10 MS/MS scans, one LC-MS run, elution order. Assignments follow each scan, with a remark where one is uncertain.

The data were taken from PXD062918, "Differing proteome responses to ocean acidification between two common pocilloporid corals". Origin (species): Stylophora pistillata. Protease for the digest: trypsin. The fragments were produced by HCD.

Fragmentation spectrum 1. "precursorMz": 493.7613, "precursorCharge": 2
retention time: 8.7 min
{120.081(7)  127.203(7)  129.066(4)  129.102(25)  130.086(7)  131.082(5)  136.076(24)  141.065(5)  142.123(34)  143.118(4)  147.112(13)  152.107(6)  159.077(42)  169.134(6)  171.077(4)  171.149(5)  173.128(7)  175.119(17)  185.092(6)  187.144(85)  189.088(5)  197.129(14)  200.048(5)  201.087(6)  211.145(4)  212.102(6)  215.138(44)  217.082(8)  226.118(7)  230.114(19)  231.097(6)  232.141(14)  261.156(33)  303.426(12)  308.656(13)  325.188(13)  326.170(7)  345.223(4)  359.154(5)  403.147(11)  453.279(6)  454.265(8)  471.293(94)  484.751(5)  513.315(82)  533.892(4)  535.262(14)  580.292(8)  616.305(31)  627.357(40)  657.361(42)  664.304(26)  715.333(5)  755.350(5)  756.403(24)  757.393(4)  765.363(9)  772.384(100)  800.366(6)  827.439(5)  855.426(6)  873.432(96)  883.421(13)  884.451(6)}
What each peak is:
y1	147.112
y2	261.156
y4	471.293
y6	657.361
y7	772.384
y8	873.432
b2	215.138
y1-H2O	129.102
y1-NH3	130.086
y4-H2O	453.279
y4-NH3	454.265
y7-NH3	755.350
y8-H2O	855.426
b2-H2O	197.129
a2	187.144
internal TD-CO	189.088
internal PI	211.145
internal TD	217.082
internal PIN	325.188
internal TDGE	403.147
Shortlist:
- ITDGEPINK (98%)
Calculated monoisotopic mass: 985.5080 Da; Precursor mass error: +0.0 ppm

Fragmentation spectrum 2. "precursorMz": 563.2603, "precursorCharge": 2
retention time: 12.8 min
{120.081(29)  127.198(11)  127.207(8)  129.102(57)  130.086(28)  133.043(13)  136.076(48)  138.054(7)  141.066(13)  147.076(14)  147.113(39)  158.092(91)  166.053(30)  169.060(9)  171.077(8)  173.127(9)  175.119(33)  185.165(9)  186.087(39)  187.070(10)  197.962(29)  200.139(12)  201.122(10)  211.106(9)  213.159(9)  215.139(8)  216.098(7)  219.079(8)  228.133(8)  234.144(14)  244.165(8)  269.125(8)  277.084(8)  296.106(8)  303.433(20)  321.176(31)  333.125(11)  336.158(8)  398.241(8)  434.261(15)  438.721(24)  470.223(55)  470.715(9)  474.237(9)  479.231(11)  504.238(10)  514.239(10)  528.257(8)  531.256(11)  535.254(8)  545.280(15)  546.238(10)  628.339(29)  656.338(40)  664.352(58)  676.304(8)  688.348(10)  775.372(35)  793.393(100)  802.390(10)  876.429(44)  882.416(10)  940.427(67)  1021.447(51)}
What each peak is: nothing assigned
Shortlist: unknown

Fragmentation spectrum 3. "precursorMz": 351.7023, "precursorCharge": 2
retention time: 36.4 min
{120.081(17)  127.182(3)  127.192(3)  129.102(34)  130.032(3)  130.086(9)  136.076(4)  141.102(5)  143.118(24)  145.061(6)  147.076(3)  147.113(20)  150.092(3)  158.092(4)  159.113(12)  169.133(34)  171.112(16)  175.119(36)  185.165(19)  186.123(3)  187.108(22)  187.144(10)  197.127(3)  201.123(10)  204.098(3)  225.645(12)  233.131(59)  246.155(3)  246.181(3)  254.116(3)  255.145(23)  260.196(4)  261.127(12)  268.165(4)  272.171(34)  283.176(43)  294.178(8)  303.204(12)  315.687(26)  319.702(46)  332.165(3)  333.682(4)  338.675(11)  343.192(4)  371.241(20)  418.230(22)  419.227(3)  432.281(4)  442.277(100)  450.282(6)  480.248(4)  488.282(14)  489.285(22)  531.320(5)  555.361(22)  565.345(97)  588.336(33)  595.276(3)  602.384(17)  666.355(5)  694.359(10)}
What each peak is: nothing assigned
Shortlist: no reliable match

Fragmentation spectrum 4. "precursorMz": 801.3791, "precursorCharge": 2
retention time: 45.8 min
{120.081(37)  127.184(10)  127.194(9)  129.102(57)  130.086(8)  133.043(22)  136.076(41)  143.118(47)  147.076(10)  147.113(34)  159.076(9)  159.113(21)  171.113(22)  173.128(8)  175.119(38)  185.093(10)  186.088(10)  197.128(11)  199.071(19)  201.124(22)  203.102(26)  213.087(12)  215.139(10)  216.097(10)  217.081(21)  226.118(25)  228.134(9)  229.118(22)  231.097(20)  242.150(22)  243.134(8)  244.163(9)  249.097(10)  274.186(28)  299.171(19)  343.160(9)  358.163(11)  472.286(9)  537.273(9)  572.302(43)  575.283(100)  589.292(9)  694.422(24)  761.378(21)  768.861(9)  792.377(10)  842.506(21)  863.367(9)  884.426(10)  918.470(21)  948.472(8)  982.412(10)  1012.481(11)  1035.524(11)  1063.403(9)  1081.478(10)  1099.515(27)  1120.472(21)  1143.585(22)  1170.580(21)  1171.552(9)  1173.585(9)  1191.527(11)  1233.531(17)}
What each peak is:
y1	175.119
y4	537.273
y7	884.426
y8	1012.481
y9	1099.515
y9-CH4SO	1035.524
b4-H2O	343.160
a2	159.113
prec-H2O^2	792.377
immonium F	120.081
Shortlist:
- SVSSAASQSLM[Oxidation]SQFR (75%)

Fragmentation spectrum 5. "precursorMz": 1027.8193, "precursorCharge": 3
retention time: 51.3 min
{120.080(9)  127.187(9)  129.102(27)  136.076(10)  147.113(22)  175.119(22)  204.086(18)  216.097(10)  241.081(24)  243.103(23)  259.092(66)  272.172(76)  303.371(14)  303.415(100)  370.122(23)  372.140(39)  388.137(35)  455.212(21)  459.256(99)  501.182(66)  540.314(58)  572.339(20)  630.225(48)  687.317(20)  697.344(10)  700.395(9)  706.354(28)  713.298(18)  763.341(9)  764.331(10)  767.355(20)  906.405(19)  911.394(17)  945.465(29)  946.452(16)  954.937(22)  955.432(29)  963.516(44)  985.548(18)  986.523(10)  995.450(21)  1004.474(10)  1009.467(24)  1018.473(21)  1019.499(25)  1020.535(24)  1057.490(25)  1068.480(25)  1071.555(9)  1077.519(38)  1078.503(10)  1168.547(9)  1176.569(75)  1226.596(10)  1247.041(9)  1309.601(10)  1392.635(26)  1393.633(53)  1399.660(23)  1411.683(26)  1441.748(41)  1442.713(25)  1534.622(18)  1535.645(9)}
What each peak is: nothing assigned
Shortlist: no reliable match

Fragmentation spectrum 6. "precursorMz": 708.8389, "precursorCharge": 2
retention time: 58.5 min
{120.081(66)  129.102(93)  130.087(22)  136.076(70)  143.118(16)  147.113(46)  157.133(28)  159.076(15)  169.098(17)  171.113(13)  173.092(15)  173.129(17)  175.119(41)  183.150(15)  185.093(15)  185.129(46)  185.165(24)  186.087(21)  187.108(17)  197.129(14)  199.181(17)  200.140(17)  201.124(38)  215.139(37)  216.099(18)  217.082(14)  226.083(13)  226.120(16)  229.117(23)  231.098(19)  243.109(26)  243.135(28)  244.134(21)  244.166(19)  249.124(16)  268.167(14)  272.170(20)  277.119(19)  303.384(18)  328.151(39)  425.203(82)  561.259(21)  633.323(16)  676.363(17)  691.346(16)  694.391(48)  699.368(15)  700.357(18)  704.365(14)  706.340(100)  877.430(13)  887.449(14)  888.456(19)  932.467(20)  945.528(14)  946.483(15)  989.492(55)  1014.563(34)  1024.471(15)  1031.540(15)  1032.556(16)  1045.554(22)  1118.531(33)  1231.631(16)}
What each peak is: nothing assigned
Shortlist: unassigned

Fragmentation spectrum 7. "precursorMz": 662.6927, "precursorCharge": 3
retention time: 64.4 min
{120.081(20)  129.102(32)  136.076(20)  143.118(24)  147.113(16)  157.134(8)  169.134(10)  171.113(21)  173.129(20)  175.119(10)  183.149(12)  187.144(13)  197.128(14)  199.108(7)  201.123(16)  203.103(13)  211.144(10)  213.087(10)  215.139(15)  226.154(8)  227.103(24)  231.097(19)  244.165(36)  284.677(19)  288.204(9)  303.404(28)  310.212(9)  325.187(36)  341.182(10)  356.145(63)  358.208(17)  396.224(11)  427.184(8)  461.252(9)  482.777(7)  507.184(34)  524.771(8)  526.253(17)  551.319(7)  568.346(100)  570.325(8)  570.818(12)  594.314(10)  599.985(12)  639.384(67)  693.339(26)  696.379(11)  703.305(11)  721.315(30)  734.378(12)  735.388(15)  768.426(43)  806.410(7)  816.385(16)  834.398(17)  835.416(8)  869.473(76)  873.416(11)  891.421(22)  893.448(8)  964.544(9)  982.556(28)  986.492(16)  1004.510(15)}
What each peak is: nothing assigned
Shortlist: unidentified

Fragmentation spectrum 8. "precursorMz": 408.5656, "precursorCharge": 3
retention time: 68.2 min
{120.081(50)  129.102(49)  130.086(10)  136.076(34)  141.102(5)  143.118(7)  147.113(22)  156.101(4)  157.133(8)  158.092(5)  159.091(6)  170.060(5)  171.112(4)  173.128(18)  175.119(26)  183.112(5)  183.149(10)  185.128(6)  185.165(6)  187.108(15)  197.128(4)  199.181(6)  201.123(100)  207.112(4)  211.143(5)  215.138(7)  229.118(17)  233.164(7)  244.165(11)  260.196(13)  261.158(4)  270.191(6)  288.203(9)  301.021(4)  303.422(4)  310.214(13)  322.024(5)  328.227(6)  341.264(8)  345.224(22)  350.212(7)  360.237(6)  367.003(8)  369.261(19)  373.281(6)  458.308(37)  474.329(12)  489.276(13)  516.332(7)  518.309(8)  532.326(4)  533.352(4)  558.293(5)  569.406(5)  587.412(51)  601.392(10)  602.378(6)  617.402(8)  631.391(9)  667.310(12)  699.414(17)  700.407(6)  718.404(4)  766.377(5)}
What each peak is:
y1	175.119
y2	288.203
y3	345.224
y4	458.308
b5	667.310
b6	766.377
y1-NH3	158.092
y2-H2O	270.191
immonium Y	136.076
Shortlist:
- M[Oxidation]KLDYVLGLR (80%)

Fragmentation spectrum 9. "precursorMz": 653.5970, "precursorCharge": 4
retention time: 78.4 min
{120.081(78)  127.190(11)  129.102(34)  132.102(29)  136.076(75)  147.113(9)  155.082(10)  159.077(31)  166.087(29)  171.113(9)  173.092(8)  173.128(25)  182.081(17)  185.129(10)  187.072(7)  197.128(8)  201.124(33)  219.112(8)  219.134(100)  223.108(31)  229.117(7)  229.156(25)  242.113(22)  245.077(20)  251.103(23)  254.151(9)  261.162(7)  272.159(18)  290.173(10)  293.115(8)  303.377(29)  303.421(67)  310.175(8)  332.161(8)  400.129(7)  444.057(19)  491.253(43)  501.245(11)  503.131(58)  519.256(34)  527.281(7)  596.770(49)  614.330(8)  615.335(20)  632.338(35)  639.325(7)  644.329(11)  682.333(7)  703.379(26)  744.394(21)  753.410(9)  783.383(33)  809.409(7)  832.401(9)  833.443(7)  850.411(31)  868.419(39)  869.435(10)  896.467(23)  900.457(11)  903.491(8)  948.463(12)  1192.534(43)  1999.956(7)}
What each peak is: nothing assigned
Shortlist: no reliable match

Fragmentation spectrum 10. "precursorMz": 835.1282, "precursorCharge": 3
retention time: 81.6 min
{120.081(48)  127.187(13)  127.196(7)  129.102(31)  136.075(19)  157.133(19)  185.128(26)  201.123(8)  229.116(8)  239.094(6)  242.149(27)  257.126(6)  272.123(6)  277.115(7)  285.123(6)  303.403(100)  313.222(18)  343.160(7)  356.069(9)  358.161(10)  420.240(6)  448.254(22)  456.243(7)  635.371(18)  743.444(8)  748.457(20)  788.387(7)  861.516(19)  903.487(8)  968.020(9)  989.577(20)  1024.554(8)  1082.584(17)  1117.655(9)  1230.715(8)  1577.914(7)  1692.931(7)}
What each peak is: nothing assigned
Shortlist: no reliable match